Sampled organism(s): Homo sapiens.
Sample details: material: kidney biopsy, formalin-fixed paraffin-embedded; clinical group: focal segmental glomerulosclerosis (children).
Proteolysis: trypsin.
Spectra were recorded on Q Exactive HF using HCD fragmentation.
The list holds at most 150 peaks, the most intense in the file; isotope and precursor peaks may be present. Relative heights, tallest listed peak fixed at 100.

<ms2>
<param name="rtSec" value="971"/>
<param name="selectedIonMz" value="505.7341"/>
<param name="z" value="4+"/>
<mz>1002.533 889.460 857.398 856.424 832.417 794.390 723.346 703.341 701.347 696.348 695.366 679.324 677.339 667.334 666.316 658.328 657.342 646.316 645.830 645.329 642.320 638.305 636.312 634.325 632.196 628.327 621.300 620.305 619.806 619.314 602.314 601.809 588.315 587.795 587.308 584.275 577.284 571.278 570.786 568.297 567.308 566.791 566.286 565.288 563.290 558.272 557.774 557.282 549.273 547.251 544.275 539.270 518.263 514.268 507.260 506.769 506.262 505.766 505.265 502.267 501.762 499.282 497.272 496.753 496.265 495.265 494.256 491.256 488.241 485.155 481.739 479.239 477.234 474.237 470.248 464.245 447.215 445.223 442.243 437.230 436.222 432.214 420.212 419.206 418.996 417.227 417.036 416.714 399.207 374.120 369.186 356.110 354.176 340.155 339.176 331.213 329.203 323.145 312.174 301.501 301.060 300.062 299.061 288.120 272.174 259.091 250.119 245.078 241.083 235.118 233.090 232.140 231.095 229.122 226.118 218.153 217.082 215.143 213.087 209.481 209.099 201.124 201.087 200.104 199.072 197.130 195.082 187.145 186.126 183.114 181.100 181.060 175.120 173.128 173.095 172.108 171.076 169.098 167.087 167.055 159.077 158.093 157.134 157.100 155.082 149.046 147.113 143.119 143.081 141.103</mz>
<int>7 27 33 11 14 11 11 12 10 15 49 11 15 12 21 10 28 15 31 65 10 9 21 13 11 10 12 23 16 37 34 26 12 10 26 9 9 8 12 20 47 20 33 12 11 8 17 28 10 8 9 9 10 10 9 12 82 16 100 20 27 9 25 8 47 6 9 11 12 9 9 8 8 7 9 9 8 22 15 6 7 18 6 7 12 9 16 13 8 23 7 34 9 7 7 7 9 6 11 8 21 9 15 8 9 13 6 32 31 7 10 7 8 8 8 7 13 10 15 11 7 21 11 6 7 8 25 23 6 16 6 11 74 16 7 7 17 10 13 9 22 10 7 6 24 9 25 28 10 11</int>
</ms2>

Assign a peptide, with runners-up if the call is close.
EEDEEVSAELGHQAPSHR (almost certain)

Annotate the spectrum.
175.12 y1
312.17 y2
399.21 y3
496.27 y4
567.31 y5
695.37 y6
832.42 y7
416.71 y7 2+
445.22 y8 2+
1002.53 y9
501.76 y9 2+
566.29 y10 2+
601.81 y11 2+
645.33 y12 2+
259.09 b2
374.12 b3
632.20 b5
158.09 y1-NH3
479.24 y4-NH3
677.34 y6-H2O
339.18 y6-H2O 2+
436.22 y8-H2O 2+
557.28 y10-H2O 2+
557.77 y10-NH3 2+
636.31 y12-H2O 2+
241.08 b2-H2O
356.11 b3-H2O
485.16 b4-H2O
231.10 a2
288.12 int(SAE)
323.15 int(GHQ)
497.27 y4 isotope
502.27 y9 2+ isotope
558.27 y10-NH3 2+ isotope
566.79 y10 2+ isotope
602.31 y11 2+ isotope
645.83 y12 2+ isotope

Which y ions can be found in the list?
y1, y2, y3, y4, y5, y6, y7, y8, y9, y10, y11 and y12.

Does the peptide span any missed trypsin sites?
No, none.

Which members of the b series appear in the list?
b2, b3 and b5.

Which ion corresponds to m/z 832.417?
Assignment for m/z 832.417: y7, i.e. the last 7 residues (HQAPSHR), charge 1+.